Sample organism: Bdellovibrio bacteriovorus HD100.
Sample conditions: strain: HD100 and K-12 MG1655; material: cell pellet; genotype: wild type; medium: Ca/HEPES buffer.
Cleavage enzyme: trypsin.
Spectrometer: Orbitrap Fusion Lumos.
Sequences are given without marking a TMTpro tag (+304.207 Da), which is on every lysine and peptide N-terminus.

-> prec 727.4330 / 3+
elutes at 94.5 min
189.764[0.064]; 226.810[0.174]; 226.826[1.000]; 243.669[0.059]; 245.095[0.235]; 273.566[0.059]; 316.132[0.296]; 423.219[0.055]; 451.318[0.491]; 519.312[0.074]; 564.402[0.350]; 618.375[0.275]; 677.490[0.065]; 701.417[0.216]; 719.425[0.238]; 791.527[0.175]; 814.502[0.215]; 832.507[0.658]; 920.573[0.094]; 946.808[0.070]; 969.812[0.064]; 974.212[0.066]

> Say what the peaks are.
{"y1": 451.318, "y2": 564.402, "y3": 677.490, "y4": 791.527, "y5": 920.573, "b2": 519.312, "b3": 618.375, "b4": 719.425, "b5": 832.507, "b4-18": 701.417, "b5-18": 814.502, "int PM(ox)": 245.095, "int PM(ox)A": 316.132}

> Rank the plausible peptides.
DVVTLPM(ox)ALENLLK
Conf.: almost certain, 99%

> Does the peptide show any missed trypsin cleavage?
No site was missed.

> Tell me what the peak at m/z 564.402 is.
The ion y2 gives the peak at m/z 564.402; it corresponds to the last 2 residues (LK), charge 1+.

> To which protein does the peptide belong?
Cell wall surface anchor family protein (Bd2582, Q6MK32), residues 1287 to 1300.